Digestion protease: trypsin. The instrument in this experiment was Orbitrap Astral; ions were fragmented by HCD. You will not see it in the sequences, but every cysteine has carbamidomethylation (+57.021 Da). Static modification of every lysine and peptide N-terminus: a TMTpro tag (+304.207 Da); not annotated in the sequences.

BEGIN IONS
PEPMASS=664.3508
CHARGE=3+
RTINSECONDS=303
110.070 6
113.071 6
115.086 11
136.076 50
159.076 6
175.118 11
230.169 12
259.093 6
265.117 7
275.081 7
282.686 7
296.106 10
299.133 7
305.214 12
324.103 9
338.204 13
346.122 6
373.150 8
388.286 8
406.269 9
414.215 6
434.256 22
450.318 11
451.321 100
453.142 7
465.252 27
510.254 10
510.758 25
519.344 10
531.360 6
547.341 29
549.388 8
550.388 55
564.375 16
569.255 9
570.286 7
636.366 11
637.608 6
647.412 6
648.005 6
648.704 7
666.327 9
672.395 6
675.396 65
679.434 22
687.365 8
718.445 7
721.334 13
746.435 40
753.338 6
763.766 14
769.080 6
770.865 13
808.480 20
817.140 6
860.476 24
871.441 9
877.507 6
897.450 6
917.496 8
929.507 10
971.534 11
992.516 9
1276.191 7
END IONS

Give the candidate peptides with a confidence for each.
ELQANCYEEVK (99%)

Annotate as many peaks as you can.
| m/z | ion |
|---|---|
| 136.08 | imm Y |
| 259.09 | internal EE |
| 275.08 | internal NC |
| 296.11 | internal CY-28 |
| 305.21 | tag ion |
| 324.10 | internal CY |
| 434.26 | b1 |
| 451.32 | y1 |
| 453.14 | internal CYE |
| 519.34 | a2 |
| 547.34 | b2 |
| 550.39 | y2 |
| 647.41 | a3 |
| 675.40 | b3 |
| 679.43 | y3 |
| 718.45 | a4 |
| 746.44 | b4 |
| 808.48 | y4 |
| 860.48 | b5 |
| 971.53 | y5 |

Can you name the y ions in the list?
y1, y2, y3, y4 and y5.